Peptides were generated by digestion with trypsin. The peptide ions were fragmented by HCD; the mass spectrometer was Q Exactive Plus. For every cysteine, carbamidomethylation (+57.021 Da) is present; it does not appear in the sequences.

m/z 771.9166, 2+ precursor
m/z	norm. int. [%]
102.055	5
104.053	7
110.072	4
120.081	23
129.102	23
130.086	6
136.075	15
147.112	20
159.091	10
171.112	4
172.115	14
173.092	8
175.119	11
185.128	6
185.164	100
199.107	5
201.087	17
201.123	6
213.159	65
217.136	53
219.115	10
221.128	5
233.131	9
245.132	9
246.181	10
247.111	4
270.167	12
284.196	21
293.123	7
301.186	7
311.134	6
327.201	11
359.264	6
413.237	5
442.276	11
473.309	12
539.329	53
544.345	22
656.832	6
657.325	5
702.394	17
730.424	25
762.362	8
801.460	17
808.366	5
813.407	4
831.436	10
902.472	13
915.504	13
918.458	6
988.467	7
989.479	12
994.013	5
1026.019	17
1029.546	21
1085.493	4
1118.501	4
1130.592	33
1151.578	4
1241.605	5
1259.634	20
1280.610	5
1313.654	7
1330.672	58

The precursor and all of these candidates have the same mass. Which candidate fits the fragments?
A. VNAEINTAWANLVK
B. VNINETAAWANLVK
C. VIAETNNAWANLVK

Best fit: C

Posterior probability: 99%
Fragment annotation: 147.112 (y(1)); 246.181 (y(2)); 359.264 (y(3)); 473.309 (y(4)); 544.345 (y(5)); 730.424 (y(6)); 801.460 (y(7)); 915.504 (y(8)); 1029.546 (y(9)); 1130.592 (y(10)); 1259.634 (y(11)); 1330.672 (y(12)); 213.159 (b(2)); 284.196 (b(3)); 413.237 (b(4)); 813.407 (b(8)); 129.102 (y(1)-H2O); 130.086 (y(1)-NH3); 1313.654 (y(12)-NH3); 656.832 (y(12)-H2O++); 657.325 (y(12)-NH3++); 185.164 (a(2)); 173.092 (internal-AE-CO); 185.128 (internal-IA); 201.087 (internal-AE); 327.201 (internal-NLV); 102.055 (immonium E); 159.091 (immonium W)